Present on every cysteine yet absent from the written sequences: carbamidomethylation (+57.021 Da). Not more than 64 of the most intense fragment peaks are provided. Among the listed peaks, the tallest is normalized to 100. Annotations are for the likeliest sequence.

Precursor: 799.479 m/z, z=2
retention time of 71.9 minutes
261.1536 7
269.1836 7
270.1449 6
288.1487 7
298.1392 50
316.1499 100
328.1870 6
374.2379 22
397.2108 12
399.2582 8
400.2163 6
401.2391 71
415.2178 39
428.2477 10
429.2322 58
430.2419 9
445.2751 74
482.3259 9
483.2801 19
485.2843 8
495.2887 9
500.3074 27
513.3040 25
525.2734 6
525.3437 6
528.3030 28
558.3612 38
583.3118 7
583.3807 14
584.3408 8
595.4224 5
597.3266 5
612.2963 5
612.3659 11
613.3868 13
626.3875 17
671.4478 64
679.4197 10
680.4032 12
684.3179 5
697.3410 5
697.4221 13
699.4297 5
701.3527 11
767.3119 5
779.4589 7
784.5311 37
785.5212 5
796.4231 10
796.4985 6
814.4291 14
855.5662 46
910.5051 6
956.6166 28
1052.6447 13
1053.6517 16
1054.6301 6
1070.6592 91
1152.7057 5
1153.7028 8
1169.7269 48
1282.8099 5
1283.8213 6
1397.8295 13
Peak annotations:
  261.1536 y2 +NK
  374.2379 y3 +L
  445.2751 y4 +A
  558.3612 y5 +I
  671.4478 y6 +L
  784.5311 y7 +I
  855.5662 y8 +A
  956.6166 y9 +T
  1070.6592 y10 +N
  1169.7269 y11 +V
  1282.8099 y12 +L
  1397.8295 y13 +D
  699.4297 y13^2
  316.1499 b3 +LSD
  429.2322 b4 +L
  528.3030 b5 +V
  814.4291 b8 +NTA
  428.2477 y4-NH3
  1052.6447 y10-H2O
  1152.7057 y11-NH3
  298.1392 b3-H2O
  796.4231 b8-H2O
  401.2391 a4
  500.3074 a5
  328.1870 int(DLV)
  399.2582 int(TAIL)
  400.2163 int(NTAI)
  415.2178 int(SDLV)
  1053.6517 y10-H2O iso1
  1283.8213 y12 iso1
Interpretation: LSDLVNTAILIALNK
Reliability: 99%
Molecular formula: C72H128N18O22
Intensity explained: 75%
Backbone bonds with an ion: 12 of 14
Source protein: Nuclear pore complex protein Nup133 (NUP133, Q8WUM0)
Location: 660-674
Species: Homo sapiens

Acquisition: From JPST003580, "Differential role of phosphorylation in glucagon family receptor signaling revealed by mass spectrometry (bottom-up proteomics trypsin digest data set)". The sample was taken from Homo sapiens. Sample conditions: strain: FreeStyle 293-F; material: cells; treatment: biotinylated GCGR antagonist; dose: 1 µM; time: 10 min. Proteins were digested with trypsin.